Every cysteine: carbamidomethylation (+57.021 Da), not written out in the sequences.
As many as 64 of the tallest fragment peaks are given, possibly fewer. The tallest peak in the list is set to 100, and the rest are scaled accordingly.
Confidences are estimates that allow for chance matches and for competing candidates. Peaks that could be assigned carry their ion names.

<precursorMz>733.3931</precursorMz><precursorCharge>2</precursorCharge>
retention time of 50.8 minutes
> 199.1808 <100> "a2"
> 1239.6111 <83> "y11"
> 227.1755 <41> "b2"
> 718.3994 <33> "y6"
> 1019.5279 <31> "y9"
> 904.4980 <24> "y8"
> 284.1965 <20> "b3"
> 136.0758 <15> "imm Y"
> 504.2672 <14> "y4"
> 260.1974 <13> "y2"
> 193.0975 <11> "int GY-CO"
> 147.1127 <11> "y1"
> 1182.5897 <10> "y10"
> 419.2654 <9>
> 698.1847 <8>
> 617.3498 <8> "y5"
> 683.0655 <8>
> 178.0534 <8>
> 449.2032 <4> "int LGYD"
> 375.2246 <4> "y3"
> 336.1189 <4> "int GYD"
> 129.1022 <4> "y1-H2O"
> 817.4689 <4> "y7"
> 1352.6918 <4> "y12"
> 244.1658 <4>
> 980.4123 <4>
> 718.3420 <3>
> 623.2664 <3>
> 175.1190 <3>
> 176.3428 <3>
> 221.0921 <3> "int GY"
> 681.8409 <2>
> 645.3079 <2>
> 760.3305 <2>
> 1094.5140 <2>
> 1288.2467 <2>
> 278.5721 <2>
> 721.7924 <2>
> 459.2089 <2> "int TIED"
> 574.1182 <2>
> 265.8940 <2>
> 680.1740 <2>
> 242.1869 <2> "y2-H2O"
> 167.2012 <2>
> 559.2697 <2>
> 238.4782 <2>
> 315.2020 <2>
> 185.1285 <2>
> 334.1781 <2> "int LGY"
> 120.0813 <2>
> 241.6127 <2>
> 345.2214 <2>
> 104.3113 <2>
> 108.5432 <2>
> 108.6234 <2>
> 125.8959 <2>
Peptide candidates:
1. LLGYDSVTIEDIK | 0.99
Formula: C66H108N14O23
Calculated mass: 1464.7712 Da
Mass error: +0.3 ppm
Intensity explained: 83%
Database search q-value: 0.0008
From protein: Transketolase (tktA, P73282)
Location: 82-94
Protein's organism: Synechocystis sp.
Observed mass: 1464.772 Da
Specificity: one end was not made by the enzyme
Stretches of unproven order: none

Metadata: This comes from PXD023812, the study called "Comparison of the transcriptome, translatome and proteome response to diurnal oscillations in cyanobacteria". The sample was taken from Synechocystis sp. PCC 6803 substr. GT-I. Sample conditions: strain: PCC 6803 substrain GT-I; material: cells; medium: BG-11; setting: turbidostat photobioreactor, artificial day-night light regime, 7% CO2. The proteins were cleaved with trypsin. Fragmentation by HCD; spectra measured on Q Exactive HF.